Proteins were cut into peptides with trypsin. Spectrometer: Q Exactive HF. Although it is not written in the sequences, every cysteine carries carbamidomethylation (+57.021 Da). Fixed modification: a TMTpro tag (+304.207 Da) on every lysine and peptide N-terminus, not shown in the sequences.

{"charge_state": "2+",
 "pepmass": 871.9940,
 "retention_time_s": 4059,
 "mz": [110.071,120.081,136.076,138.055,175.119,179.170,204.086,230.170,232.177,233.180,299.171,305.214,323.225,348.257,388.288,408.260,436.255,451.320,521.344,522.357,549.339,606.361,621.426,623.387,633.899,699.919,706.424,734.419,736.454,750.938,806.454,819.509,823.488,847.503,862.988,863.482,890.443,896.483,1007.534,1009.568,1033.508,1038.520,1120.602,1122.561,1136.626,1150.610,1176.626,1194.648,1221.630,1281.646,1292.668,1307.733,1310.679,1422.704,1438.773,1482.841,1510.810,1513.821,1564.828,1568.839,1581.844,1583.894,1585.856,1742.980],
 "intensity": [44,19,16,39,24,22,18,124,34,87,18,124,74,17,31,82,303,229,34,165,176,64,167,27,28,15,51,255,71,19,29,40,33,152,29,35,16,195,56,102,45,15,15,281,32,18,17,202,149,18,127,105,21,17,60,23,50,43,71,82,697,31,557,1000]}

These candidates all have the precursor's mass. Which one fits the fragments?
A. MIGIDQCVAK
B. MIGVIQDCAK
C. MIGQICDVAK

MIGQICDVAK, candidate C. In terms of matched b and y ions, the counts are 11 for A, 9 for B and 17 for C.

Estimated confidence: 99%
Assigned peaks: 299.171: internal-IGQ, 305.214: cleaved tag, 408.260: a_1, 436.255: b_1, 451.320: y_1, 521.344: a_2, 522.357: y_2, 549.339: b_2, 606.361: b_3, 621.426: y_3, 706.424: a_4, 734.419: b_4, 736.454: y_4, 819.509: a_5, 847.503: b_5, 862.988: precursor-H2O++, 863.482: precursor-NH3++, 896.483: y_5, 1007.534: b_6, 1009.568: y_6, 1120.602: y_7-NH3, 1122.561: b_7, 1176.626: y_8-H2O, 1194.648: y_8, 1221.630: b_8, 1292.668: b_9, 1307.733: y_9, 1742.980: precursor